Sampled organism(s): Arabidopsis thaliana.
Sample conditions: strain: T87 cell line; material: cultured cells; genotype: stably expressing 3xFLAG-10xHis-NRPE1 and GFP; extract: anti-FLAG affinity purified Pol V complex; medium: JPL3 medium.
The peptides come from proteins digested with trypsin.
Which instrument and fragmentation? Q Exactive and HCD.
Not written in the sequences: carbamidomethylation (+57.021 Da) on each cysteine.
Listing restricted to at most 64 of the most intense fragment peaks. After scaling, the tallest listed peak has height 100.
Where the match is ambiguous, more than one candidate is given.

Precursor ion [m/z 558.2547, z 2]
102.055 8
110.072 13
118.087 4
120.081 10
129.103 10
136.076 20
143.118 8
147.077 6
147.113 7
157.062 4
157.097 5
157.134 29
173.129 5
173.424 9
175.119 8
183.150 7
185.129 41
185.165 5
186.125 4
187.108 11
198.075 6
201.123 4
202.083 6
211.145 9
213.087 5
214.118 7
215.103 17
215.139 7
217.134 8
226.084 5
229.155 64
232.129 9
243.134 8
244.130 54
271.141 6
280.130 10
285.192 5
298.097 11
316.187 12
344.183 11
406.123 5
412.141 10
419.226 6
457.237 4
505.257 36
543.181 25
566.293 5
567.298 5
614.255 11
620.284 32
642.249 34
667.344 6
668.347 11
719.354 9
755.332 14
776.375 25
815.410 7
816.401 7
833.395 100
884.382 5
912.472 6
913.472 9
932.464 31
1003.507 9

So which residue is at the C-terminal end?
V = valine.

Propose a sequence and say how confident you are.
HCNMVLENV
P(correct): 0.99

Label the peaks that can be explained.
imm(E) (102.055) | imm(H) (110.072) | y1 (118.087) | y2-H2O (214.118) | y2-NH3 (215.103) | y2 (232.129) | b2 (298.097) | b3 (412.141) | b4 (543.181) | a5 (614.255) | b5 (642.249) | b6 (755.332) | b7 (884.382)

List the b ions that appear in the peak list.
b2, b3, b4, b5, b6 and b7.

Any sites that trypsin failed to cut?
No, none.